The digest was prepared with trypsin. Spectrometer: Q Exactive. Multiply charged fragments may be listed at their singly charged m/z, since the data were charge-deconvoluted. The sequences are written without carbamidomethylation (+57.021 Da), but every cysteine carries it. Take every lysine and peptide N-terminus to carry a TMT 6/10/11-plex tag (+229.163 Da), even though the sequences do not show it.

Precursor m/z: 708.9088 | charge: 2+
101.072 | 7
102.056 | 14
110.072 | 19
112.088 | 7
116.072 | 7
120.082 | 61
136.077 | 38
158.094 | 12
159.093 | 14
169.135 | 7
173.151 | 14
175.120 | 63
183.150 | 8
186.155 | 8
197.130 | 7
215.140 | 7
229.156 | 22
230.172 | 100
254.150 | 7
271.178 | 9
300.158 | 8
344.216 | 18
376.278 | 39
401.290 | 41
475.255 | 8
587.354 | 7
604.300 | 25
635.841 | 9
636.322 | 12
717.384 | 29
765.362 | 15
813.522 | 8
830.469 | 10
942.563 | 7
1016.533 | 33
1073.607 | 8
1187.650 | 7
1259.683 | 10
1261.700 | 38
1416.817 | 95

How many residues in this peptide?
Length: 10 residues.

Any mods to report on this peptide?
Nope.

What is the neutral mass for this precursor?
The value is 1415.803 Da, the product of (m/z − 1.00728) and 2.

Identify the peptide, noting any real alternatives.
{"NMEIIADLLR": "confident"}

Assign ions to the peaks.
y1 +R = 175.120, y3 +LL = 401.290, y5 +AD = 587.354, y7 +II = 813.522, y8 +E = 942.563, y9 +M = 1073.607, b1 +N = 344.216, b2 +M = 475.255, b3 +E = 604.300, b4 +I = 717.384, b5 +I = 830.469, b7 +AD = 1016.533, y1-NH3 = 158.094, y2-NH3 = 271.178, p = 1416.817, int IAD = 300.158, immonium E = 102.056, immonium R-NH3 = 112.088, cleaved tag = 230.172